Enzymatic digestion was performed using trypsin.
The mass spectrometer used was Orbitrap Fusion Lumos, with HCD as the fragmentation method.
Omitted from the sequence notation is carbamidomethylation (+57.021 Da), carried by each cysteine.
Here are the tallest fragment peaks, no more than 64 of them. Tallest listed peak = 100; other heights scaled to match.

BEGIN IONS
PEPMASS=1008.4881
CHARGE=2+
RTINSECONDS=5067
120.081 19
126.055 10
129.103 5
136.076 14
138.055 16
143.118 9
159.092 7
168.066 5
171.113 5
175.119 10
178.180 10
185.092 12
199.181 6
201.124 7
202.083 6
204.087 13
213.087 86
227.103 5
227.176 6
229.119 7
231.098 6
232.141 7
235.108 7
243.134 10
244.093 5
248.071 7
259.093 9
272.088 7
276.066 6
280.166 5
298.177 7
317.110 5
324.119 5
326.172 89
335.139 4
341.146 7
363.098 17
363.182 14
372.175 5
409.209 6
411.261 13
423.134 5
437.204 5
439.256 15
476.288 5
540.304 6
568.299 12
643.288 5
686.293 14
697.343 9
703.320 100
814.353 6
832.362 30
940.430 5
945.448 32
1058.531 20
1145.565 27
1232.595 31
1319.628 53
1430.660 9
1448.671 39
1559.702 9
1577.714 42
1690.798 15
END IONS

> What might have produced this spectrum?
PDLLEESSSLLEPNEMGR
Match probability: 99%

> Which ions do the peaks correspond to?
175.119: y1, 185.092: a2, 199.181: int LL-CO, 201.124: int SL, 213.087: b2, 227.103: int EP, 227.176: int LL, 229.119: int DL, 231.098: int EE-CO, 232.141: y2, 243.134: int LE, 244.093: int NE, 259.093: int EE, 298.177: a3, 326.172: b3, 341.146: int EPN, 363.182: y3, 372.175: int LEE, 411.261: a4, 439.256: b4, 540.304: a5, 568.299: b5, 686.293: y6-NH3, 697.343: b6, 703.320: y6, 814.353: y7-H2O, 832.362: y7, 940.430: b9-H2O, 945.448: y8, 1058.531: y9, 1145.565: y10, 1232.595: y11, 1319.628: y12, 1430.660: y13-H2O, 1448.671: y13, 1559.702: y14-H2O, 1577.714: y14, 1690.798: y15

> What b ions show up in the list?
b2, b3, b4, b5 and b6.

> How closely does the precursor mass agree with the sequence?
Taking 1008.4831 as the calculated m/z, the error equals +4.9 ppm.